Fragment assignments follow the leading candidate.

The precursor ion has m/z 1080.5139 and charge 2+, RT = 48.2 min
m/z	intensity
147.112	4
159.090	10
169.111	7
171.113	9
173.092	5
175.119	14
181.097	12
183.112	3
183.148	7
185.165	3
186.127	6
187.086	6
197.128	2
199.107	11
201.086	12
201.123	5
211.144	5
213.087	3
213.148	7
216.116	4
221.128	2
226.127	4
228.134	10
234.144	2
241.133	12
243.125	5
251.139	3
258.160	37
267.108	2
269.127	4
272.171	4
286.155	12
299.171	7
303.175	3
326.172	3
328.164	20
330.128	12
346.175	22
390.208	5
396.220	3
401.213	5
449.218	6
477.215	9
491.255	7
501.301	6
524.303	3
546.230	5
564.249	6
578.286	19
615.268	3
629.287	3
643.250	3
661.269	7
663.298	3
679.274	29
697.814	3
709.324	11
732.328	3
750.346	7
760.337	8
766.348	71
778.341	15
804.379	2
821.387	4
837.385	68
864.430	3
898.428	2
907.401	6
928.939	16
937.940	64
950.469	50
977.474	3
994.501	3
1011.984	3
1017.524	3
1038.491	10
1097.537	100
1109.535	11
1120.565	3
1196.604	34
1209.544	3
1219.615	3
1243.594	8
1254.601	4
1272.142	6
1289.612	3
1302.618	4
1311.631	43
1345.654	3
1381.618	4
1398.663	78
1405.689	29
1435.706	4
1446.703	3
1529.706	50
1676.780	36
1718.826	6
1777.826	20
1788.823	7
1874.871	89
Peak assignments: {"159.09": "imm W", "171.11": "int. PT-CO", "175.12": "y(1)", "181.10": "int. PT-H2O", "197.13": "int. VP", "199.11": "int. PT", "258.16": "a(2)", "286.16": "b(2)", "303.18": "y(2)", "328.16": "int. PTF-H2O", "346.18": "int. PTF", "390.21": "y(3)", "477.22": "int. PTFM", "491.26": "y(4)", "564.25": "int. PTFMS", "578.29": "y(5)", "679.27": "int. PTFMSD", "709.32": "y(6)", "766.35": "y(7)", "837.39": "y(8)", "928.94": "y(17)-H2O(2+)", "937.94": "y(17)(2+)", "950.47": "y(9)", "1097.54": "y(10)", "1196.60": "y(11)", "1311.63": "y(12)", "1398.66": "y(13)", "1529.71": "y(14)", "1676.78": "y(15)", "1777.83": "y(16)", "1874.87": "y(17)"}
Peptide call: WVPTFMSDVFLAGMSTSQR
Confidence: 99%
PTMs: none; Mass error: -2.2 ppm; Cleavages seen: 17 of 18; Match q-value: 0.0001; Order not fixed by the main ion series: W1-V2

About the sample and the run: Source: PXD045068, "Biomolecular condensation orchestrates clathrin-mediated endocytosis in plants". In terms of species, the sample is from Arabidopsis thaliana. Sample conditions: strain: PSB-D; material: cell suspension culture. Protease: trypsin. Tandem mass spectra were obtained on Q Exactive.